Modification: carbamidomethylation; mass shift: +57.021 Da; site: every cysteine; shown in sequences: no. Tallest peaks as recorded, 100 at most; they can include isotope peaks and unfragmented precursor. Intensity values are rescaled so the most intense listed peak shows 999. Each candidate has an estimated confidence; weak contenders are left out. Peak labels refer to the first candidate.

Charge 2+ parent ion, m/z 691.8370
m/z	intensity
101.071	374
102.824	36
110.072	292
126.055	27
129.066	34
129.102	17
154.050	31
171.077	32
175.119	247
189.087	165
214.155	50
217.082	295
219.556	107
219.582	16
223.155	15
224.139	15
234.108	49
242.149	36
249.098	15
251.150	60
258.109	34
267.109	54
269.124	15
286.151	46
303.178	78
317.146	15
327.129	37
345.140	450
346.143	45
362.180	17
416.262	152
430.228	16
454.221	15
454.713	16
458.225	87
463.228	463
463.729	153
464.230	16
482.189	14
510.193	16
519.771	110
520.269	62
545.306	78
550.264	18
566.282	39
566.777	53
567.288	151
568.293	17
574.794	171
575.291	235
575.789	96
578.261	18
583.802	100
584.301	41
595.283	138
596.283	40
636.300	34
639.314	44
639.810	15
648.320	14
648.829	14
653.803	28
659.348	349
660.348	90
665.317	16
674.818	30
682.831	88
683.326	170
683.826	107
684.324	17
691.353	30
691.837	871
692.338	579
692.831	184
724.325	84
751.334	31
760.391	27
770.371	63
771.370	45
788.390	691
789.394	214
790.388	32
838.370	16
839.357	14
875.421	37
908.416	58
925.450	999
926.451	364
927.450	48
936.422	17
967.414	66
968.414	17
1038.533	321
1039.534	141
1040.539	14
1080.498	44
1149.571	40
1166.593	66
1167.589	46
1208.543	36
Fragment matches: 175.119 -> y1 | 303.178 -> y2 | 416.262 -> y3 | 545.306 -> y4 | 659.348 -> y5 | 788.390 -> y6 | 925.450 -> y7 | 463.228 -> y7^2 | 1038.533 -> y8 | 519.771 -> y8^2 | 1166.593 -> y9 | 583.802 -> y9^2 | 648.320 -> y10^2 | 217.082 -> b2 | 345.140 -> b3 | 458.225 -> b4 | 595.283 -> b5 | 724.325 -> b6 | 838.370 -> b7 | 967.414 -> b8 | 1080.498 -> b9 | 286.151 -> y2-NH3 | 908.416 -> y7-NH3 | 454.221 -> y7-H2O^2 | 454.713 -> y7-NH3^2 | 1149.571 -> y9-NH3 | 574.794 -> y9-H2O^2 | 575.291 -> y9-NH3^2 | 639.314 -> y10-H2O^2 | 327.129 -> b3-H2O | 578.261 -> b5-NH3 | 189.087 -> a2 | 317.146 -> a3 | 430.228 -> a4 | 567.288 -> a5 | 682.831 -> parent-H2O^2 | 683.326 -> parent-NH3^2 | 691.837 -> parent^2 | 214.155 -> int QL-CO | 223.155 -> int LH-CO | 242.149 -> int QL | 249.098 -> int HE-H2O | 251.150 -> int LH | 258.109 -> int EQ | 267.109 -> int HE | 510.193 -> int HENE | 101.071 -> Q immonium | 110.072 -> H immonium | 346.143 -> b3 M+1 | 463.729 -> y7^2 M+1 | 464.230 -> y7^2 M+2 | 520.269 -> y8^2 M+1 | 568.293 -> a5 M+1 | 575.789 -> y9-NH3^2 M+1 | 584.301 -> y9^2 M+1 | 596.283 -> b5 M+1 | 639.810 -> y10-H2O^2 M+1 | 660.348 -> y5 M+1 | 683.826 -> parent-NH3^2 M+1 | 684.324 -> parent-NH3^2 M+2 | 692.338 -> parent^2 M+1 | 789.394 -> y6 M+1 | 926.451 -> y7 M+1 | 927.450 -> y7 M+2 | 968.414 -> b8 M+1 | 1039.534 -> y8 M+1 | 1040.539 -> y8 M+2 | 1167.589 -> y9 M+1
Best match: SEQLHENELQR [99%]
Molecular formula: C56H91N19O22
Theoretical neutral mass: 1381.6586 Da
Mass error: +0.6 ppm
Matched intensity: 90%
From protein: Stretchin-Mlck, isoform U (Strn-Mlck, A0A0B4KG35)
Precursor neutral mass: 1381.659 Da
Order taken from the database: none

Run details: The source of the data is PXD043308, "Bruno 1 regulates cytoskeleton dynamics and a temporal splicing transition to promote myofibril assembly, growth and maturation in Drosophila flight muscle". The sample was sourced from Drosophila melanogaster. Recorded for this sample: material: flight muscle. The proteins underwent trypsin digestion. These are HCD spectra acquired on Q Exactive HF.